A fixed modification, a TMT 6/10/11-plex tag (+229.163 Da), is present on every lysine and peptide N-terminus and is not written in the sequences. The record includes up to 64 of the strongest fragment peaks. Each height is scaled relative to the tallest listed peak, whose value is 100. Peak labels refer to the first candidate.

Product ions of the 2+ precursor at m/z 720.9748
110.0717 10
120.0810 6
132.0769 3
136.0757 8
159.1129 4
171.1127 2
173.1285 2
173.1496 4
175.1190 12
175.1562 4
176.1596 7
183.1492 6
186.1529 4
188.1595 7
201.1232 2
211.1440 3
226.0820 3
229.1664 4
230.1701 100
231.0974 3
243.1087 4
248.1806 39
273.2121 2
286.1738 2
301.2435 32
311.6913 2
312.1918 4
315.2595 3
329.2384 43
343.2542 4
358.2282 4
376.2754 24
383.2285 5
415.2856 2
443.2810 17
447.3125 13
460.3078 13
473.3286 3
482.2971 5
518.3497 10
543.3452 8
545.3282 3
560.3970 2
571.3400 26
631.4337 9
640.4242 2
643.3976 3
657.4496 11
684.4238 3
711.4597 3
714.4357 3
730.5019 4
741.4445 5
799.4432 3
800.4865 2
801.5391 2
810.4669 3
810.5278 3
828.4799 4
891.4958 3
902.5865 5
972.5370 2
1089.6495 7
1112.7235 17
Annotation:
- y1, 376.2754
- y2, 447.3125
- y3, 518.3497
- y4, 631.4337
- y5, 730.5019
- y6, 801.5391
- y7, 902.5865
- y9, 1112.7235
- b1, 329.2384
- b4, 640.4242
- b5, 711.4597
- b6, 810.5278
- y7-NH3++, 443.2810
- a1, 301.2435
- internal-ITA, 286.1738
- internal-PIT, 312.1918
- internal-PITA, 383.2285
- internal-PITAV, 482.2971
- tag ion, 230.1701
Possible peptides: {"VPITAVIAAK": "99%"}
Modified residues: only the fixed ones
Chemical formula: C62[13C]8H123N13[15N]2O16
Calculated monoisotopic mass: 1439.9481 Da
Mass error: -9.1 ppm
Bonds covered: 8 of 9
From protein: Tripeptidyl-peptidase 2 (TPP2, A0A3Q2KK21)
Protein positions: 597-606
Order not shown by the fragments: P2-I3

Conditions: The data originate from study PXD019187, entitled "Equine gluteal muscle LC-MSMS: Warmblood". The sample analysed here came from Equus caballus. Recorded for this sample: strain: Warmblood; material: gluteus medius muscle; mixed groups: myofibrillar myopathy and control horses in one TMT10 set; extract: RIPA buffer protein extract, tryptic peptides. The protease used was trypsin. Instrument: Q Exactive HF.